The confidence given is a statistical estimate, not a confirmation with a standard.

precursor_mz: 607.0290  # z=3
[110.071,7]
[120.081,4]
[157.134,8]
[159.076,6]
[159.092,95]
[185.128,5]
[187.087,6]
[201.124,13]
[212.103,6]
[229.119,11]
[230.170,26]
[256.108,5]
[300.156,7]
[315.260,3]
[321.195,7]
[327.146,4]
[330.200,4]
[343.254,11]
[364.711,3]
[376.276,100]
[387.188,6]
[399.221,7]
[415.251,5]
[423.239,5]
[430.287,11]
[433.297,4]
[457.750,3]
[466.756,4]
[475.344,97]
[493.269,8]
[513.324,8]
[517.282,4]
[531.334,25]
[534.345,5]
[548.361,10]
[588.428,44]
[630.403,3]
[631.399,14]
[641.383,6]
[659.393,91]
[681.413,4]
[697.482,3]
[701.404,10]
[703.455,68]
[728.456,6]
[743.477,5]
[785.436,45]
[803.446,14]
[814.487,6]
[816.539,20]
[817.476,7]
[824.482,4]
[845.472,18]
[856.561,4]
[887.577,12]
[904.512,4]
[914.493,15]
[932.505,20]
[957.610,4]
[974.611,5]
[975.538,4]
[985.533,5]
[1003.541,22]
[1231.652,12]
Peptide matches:
  [TMT6plex]-LSTQWSALDLVK[TMT6plex] [99%]
PTMs: a TMT 6/10/11-plex tag on the N-terminus and a TMT 6/10/11-plex tag on K12
Elemental formula: C78[13C]8H141N17[15N]2O23
Calculated mass: 1818.0657 Da
Explained intensity: 79%
From protein: 1-deoxy-D-xylulose 5-phosphate reductoisomerase (dxr, Q31N26)
Protein's organism: Synechococcus elongatus
Measured neutral mass: 1818.065 Da
Fragment annotation: y1 +K[TMT6plex] = 376.276 | y2 +V = 475.344 | y3 +L = 588.428 | y4 +D = 703.455 | y5 +L = 816.539 | y6 +A = 887.577 | y7 +S = 974.611 | b1 +[TMT6plex]-L = 343.254 | b2 +S = 430.287 | b3 +T = 531.334 | b4 +Q = 659.393 | b5 +W = 845.472 | b6 +S = 932.505 | b7 +A = 1003.541 | b9 +LD = 1231.652 | b3-H2O = 513.324 | b4-H2O = 641.383 | b6-H2O = 914.493 | b7-H2O = 985.533 | a1 = 315.260 | a4 = 631.399 | a5 = 817.476 | a6 = 904.512 | a7 = 975.538 | internal-AL-CO = 157.134 | internal-SA = 159.076 | internal-AL = 185.128 | internal-LD-CO = 201.124 | internal-LD = 229.119 | internal-ALD = 300.156 | internal-SALD = 387.188 | immonium W = 159.092 | tag ion = 230.170

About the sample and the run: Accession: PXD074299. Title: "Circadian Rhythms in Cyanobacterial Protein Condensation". The sample was sourced from Synechococcus elongatus PCC 7942 = FACHB-805. Sample conditions: strain: PCC 7942; time: dusk; extract: insoluble pellet fraction. Digestion: trypsin. The peptide ions were fragmented by HCD; the mass spectrometer was Orbitrap Fusion Lumos.